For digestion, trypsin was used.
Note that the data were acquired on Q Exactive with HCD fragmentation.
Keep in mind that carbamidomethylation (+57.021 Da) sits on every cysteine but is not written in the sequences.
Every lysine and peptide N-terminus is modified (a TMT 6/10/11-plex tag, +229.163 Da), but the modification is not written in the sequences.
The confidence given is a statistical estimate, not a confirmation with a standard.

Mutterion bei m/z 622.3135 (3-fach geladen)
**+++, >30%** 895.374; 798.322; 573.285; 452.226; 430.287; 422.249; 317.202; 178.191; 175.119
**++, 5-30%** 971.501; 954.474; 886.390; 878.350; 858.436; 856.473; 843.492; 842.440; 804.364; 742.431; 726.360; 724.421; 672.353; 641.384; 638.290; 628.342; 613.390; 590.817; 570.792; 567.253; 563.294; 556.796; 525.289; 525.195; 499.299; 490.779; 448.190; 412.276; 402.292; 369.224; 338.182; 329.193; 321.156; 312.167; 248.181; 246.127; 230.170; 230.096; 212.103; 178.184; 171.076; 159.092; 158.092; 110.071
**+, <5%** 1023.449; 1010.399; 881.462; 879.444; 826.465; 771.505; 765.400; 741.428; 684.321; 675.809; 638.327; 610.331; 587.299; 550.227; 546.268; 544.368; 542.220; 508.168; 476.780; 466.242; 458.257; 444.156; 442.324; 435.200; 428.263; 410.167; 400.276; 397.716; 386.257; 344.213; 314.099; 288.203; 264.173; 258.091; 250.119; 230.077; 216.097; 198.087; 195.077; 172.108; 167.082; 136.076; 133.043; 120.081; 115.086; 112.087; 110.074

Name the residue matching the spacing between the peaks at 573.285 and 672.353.
That is a gap of 99.068, so it matches valine (V) (residue mass 99.068).

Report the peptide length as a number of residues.
It contains 14 residues.

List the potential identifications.
NNDVWQNHEAVPGR
ID confidence: near certain, 99%
Alternative assignments: -

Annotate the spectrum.
y1 at 175.119 | y3 at 329.193 | y4 at 428.263 | y5 at 499.299 | y6 at 628.342 | y7 at 765.400 | y8 at 879.444 | b1 at 344.213 | b2 at 458.257 | b3 at 573.285 | b4 at 672.353 | b5 at 858.436 | y1-NH3 at 158.092 | y3-NH3 at 312.167 | y6-H2O at 610.331 | immonium H at 110.071 | immonium R-NH3 at 112.087 | immonium W at 159.092 | tag ion at 230.170

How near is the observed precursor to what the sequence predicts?
The computed m/z is 622.3132; the error is therefore +0.4 ppm.

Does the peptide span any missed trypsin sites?
Count: 0.